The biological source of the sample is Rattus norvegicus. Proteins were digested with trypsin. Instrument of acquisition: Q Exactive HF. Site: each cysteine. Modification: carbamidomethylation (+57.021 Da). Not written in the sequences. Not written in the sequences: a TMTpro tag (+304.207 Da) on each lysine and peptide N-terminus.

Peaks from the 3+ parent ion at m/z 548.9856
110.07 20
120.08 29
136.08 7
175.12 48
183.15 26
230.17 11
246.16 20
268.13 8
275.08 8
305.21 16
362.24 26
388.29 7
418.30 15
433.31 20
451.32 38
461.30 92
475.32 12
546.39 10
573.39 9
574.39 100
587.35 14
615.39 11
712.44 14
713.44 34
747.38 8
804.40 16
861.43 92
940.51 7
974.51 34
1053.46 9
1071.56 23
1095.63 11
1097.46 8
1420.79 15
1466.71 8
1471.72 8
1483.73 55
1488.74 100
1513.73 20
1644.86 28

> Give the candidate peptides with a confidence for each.
GVIPLGGCLVEAR
Certainty: very high
Alternatives: none found

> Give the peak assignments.
- 175.12: y1
- 246.16: y2
- 587.35: y5
- 747.38: y6
- 804.40: y7
- 861.43: y8
- 974.51: y9
- 1071.56: y10
- 362.24: b1
- 461.30: b2
- 574.39: b3
- 433.31: a2
- 546.39: a3
- 275.08: internal GGC
- 305.21: cleaved tag

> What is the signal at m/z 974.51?
You are looking at y9 at m/z 974.51, which corresponds to the last 9 residues (LGGCLVEAR), charge 1+.